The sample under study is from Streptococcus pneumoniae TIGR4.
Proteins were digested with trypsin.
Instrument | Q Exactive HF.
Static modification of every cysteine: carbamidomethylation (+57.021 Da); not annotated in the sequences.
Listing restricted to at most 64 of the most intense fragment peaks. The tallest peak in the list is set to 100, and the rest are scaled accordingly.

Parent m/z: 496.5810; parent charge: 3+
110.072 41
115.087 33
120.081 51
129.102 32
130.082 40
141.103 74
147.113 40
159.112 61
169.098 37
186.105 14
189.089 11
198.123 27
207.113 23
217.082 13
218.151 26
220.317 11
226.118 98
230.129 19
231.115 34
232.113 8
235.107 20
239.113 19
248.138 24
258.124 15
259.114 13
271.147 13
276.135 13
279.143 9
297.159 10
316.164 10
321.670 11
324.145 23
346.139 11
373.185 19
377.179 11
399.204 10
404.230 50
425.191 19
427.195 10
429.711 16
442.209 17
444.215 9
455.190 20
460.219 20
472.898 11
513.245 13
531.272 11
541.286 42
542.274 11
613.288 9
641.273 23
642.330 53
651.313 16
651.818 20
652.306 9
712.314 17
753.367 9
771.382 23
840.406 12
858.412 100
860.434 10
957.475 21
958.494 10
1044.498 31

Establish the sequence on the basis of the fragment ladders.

Precursor record: m/z 496.5810 | charge 3+ | neutral mass 1486.721 Da.

y ladder as read from the C-terminus, with water plus a proton (19.018) as the base:
y1 147.113: +128.095 = K
y2 218.151: +71.038 = A
y3 404.230: +186.079 = W
y4 541.286: +137.056 = H
y5 642.330: +101.044 = T
y6 771.382: +129.052 = E
y7 858.412: +87.030 = S
y8 957.475: +99.063 = V
y9 1044.498: +87.023 = S
Delta (MH+ - last y): 443.23 = residues not identified by this step

b series, read from the N-terminus, starting from a proton (1.007):
b2 169.098: +168.091 = possibly A + P
b3 297.159: +128.061 = Q

Across the two ladders, b 297.159 to the complement of y 1044.498: 147.08 = F

The steps fix (168.091 Da)QFSVSETHWAK, where a mass stands for residues that they leave open.

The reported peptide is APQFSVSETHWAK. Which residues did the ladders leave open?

The gap of 168.091 is AP, calculated 168.090.
Peptide mass: 1486.720 Da (calculated).

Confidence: very high
Fragment annotation: 858.412 = y(7), 226.118 = internal PQ, 141.103 = a(2), 642.330 = y(5), 120.081 = immonium F, 404.230 = y(3), 541.286 = y(4), 110.072 = immonium H, 147.113 = y(1), 169.098 = b(2), 129.102 = y(1)-H2O, 1044.498 = y(9), 198.123 = internal PQ-CO, 218.151 = y(2), 248.138 = internal QF-CO, 324.145 = internal HW, 771.382 = y(6), 207.113 = internal FS-CO, 957.475 = y(8), 455.190 = internal SETH, 235.107 = internal FS, 460.219 = internal PQFS, 651.818 = y(11)-NH3^2+, 239.113 = internal TH, 425.191 = internal THW, 230.129 = internal WA-CO, 373.185 = internal PQF, 429.711 = y(7)^2+, 651.313 = y(11)-H2O^2+, 258.124 = internal WA, 271.147 = y(4)^2+, 217.082 = internal SE, 513.245 = b(5)-H2O, 276.135 = internal QF, 840.406 = y(7)-H2O, 189.089 = internal SE-CO, 472.898 = y(12)^3+, 321.670 = y(5)^2+, 427.195 = b(4)-NH3, 297.159 = b(3), 613.288 = b(6)-NH3, 753.367 = y(6)-H2O, 279.143 = b(3)-H2O